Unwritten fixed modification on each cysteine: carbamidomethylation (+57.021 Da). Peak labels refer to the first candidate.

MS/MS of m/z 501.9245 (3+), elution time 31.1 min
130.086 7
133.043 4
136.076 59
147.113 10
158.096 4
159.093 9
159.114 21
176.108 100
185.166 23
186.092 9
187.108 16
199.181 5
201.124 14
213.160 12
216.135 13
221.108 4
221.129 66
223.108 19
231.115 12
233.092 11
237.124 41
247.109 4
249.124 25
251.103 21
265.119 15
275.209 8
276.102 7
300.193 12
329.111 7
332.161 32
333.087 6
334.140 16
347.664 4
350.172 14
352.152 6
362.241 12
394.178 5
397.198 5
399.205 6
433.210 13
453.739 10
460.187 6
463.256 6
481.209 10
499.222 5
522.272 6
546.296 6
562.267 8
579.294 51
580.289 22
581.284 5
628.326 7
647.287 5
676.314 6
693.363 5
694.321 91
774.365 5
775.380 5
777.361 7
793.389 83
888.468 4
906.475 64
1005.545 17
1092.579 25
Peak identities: 147.113 y1 +K, 275.209 y2 +K, 362.241 y3 +S, 522.272 y4 +C, 579.294 y5 +G, 694.321 y6 +D, 347.664 y6(2+), 793.389 y7 +V, 397.198 y7(2+), 906.475 y8 +L, 453.739 y8(2+), 1005.545 y9 +V, 1092.579 y10 +S, 628.326 y11(2+) +Y, 249.124 b2 +FT, 499.222 b4 +YS, 130.086 y1-NH3, 562.267 y5-NH3, 676.314 y6-H2O, 775.380 y7-H2O, 888.468 y8-H2O, 231.115 b2-H2O, 394.178 b3-H2O, 481.209 b4-H2O, 693.363 b6-H2O, 221.129 a2, 159.114 SV-CO internal, 185.166 VL-CO internal, 187.108 SV internal, 213.160 VL internal, 216.135 SK internal, 223.108 YS-CO internal, 233.092 YS-H2O internal, 237.124 TY-CO internal, 247.109 TY-H2O internal, 251.103 YS internal, 265.119 TY internal, 300.193 SVL internal, 332.161 YSV-H2O internal, 333.087 DGC internal, 334.140 TYS-H2O internal, 350.172 YSV internal, 352.152 TYS internal, 463.256 YSVL internal, 133.043 immonium C(cam), 136.076 immonium Y
Candidates, best first:
* FTYSVLVDGCSKK - 0.99
Mods: only the fixed ones; Formula: C67H106N16O21S; Theoretical neutral mass: 1502.7439 Da; Precursor error: +5.2 ppm; Explained intensity: 79%; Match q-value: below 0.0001; Organism: Mus musculus; Precursor neutral mass: 1502.752 Da; Residues the ladder does not order: F1-T2

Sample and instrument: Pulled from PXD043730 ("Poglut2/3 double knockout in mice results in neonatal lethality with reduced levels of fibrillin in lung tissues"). Organism: Mus musculus. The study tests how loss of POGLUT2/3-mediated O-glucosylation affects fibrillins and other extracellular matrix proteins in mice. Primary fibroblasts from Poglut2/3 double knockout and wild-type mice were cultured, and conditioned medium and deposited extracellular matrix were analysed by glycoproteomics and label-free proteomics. Digestion enzyme: trypsin. Acquisition details: instrument Q Exactive, fragmentation HCD.